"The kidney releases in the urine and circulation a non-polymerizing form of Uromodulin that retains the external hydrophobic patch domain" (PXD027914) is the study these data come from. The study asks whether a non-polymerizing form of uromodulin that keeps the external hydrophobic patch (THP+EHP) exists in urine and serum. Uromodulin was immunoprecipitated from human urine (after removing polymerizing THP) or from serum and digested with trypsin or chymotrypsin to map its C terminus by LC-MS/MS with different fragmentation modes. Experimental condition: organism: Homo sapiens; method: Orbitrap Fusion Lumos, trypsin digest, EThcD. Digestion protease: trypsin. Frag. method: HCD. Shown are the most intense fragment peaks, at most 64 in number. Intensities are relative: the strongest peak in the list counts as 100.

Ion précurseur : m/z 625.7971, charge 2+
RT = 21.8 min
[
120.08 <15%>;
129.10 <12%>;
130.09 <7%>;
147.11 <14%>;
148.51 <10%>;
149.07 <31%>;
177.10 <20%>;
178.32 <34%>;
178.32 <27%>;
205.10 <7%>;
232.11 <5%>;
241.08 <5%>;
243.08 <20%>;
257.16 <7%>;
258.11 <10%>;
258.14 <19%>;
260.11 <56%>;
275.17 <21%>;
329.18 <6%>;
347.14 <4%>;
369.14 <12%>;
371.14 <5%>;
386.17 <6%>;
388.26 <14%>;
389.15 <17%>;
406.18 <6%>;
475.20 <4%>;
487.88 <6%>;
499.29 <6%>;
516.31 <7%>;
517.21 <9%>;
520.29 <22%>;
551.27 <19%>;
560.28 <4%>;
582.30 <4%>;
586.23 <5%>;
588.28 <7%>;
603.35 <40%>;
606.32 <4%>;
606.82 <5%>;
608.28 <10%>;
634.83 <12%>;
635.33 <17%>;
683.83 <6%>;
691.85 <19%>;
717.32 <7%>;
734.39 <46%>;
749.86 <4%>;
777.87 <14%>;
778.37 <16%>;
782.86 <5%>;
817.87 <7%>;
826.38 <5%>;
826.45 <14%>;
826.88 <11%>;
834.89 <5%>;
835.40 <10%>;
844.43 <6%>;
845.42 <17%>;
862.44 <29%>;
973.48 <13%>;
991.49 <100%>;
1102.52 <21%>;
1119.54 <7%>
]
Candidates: {"MQEQMSQIQK": "high"}
Modifications: none | Molecular formula: C50H87N15O18S2 | Matched intensity: 59% | Cleavages seen: 9 of 9 | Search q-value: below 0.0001 | Order taken from the database: none
What each peak is:
[
120.08 <15%> n/a;
129.10 <12%> y1-H2O;
130.09 <7%> y1-NH3;
147.11 <14%> y1;
148.51 <10%> n/a;
149.07 <31%> n/a;
177.10 <20%> n/a;
178.32 <34%> n/a;
178.32 <27%> n/a;
205.10 <7%> n/a;
232.11 <5%> a2;
241.08 <5%> n/a;
243.08 <20%> b2-NH3;
257.16 <7%> y2-H2O;
258.11 <10%> int(QE);
258.14 <19%> y2-NH3;
260.11 <56%> b2;
275.17 <21%> y2;
329.18 <6%> int(SQI);
347.14 <4%> int(QMS);
369.14 <12%> n/a;
371.14 <5%> b3-H2O;
386.17 <6%> int(QEQ);
388.26 <14%> y3;
389.15 <17%> b3;
406.18 <6%> n/a;
475.20 <4%> int(QMSQ);
487.88 <6%> n/a;
499.29 <6%> y4-NH3;
516.31 <7%> y4;
517.21 <9%> b4;
520.29 <22%> n/a;
551.27 <19%> y9-H2O++;
560.28 <4%> y9++;
582.30 <4%> n/a;
586.23 <5%> n/a;
588.28 <7%> n/a;
603.35 <40%> y5;
606.32 <4%> n/a;
606.82 <5%> n/a;
608.28 <10%> n/a;
634.83 <12%> n/a;
635.33 <17%> n/a;
683.83 <6%> n/a;
691.85 <19%> n/a;
717.32 <7%> n/a;
734.39 <46%> y6;
749.86 <4%> n/a;
777.87 <14%> n/a;
778.37 <16%> n/a;
782.86 <5%> n/a;
817.87 <7%> n/a;
826.38 <5%> n/a;
826.45 <14%> n/a;
826.88 <11%> n/a;
834.89 <5%> n/a;
835.40 <10%> n/a;
844.43 <6%> y7-H2O;
845.42 <17%> y7-NH3;
862.44 <29%> y7;
973.48 <13%> y8-H2O;
991.49 <100%> y8;
1102.52 <21%> y9-NH3;
1119.54 <7%> y9
]